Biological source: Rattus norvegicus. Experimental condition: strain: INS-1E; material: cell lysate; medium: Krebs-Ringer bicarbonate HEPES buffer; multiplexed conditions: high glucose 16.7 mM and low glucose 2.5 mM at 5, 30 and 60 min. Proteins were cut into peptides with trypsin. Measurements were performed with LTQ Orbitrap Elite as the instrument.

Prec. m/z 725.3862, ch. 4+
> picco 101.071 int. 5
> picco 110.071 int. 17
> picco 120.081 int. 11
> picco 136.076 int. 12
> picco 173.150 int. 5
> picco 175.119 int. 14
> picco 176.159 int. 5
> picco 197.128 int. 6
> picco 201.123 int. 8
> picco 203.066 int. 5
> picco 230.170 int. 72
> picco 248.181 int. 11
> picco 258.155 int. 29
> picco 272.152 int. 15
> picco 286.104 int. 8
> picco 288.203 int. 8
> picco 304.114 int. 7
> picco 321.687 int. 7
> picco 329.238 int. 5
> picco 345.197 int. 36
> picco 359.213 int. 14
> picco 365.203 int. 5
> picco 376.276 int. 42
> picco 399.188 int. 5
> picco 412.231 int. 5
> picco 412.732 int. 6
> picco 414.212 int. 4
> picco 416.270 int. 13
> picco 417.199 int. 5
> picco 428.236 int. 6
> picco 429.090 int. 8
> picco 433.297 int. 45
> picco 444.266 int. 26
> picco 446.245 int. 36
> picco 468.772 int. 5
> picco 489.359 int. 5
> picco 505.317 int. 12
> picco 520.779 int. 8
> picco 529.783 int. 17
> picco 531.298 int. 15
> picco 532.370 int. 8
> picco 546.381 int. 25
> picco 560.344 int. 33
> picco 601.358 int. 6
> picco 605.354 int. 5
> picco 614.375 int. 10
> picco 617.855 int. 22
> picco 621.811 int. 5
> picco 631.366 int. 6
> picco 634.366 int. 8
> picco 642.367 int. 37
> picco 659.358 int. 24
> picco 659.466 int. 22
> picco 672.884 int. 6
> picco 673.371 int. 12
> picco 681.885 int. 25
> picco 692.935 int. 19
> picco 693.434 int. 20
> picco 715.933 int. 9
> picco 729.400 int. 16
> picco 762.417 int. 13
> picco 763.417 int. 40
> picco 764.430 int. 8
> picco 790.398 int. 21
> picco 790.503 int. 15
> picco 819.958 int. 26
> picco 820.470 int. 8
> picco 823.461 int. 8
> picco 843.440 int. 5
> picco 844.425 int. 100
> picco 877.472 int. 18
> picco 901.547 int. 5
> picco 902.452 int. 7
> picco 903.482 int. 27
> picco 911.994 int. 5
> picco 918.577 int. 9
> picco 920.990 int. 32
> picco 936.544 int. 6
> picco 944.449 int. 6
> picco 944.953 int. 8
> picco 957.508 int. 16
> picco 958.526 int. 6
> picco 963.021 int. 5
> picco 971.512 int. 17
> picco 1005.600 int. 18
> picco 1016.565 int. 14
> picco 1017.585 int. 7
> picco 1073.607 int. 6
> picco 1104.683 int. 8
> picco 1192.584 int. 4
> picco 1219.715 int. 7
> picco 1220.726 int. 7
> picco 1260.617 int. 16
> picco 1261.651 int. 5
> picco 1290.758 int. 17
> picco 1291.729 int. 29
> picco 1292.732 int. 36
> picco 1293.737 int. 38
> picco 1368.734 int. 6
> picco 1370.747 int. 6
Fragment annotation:
mz,ion
376.276,y1
505.317,y2
634.366,y3
762.417,y4
560.344,y5²⁺
617.855,y6²⁺
681.885,y7²⁺
763.417,y8²⁺
819.958,y9²⁺
877.472,y10²⁺
920.990,y11²⁺
971.512,y12²⁺
359.213,b1
446.245,b2
642.367,b4
729.400,b5
844.425,b6
957.508,b7
1260.617,b10
672.884,y7-H2O²⁺
673.371,y7-NH3²⁺
1261.651,y18-H2O²⁺
428.236,b2-H2O
614.375,a4
286.104,internal TSD-H2O
304.114,internal TSD
399.188,internal PVSD
417.199,internal SDLT
101.071,imm. Q
136.076,imm. Y
230.170,tag ion
Peptide call: [+229.1629]-ESPVSDLTSDLYQDK[+229.1629]QEEK[+229.1629] (0.99)
Elemental formula: C117[13C]12H207N26[15N]3O45
Theoretical neutral mass: 2897.5114 Da
Matched intensity: 44%
Bonds covered: 17 of 18
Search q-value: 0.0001
Protein match: Microtubule-associated protein 1B (Map1b, P15205)
Species: Rattus norvegicus
Neutral mass: 2897.516 Da
Stretches of unproven order: P3-V4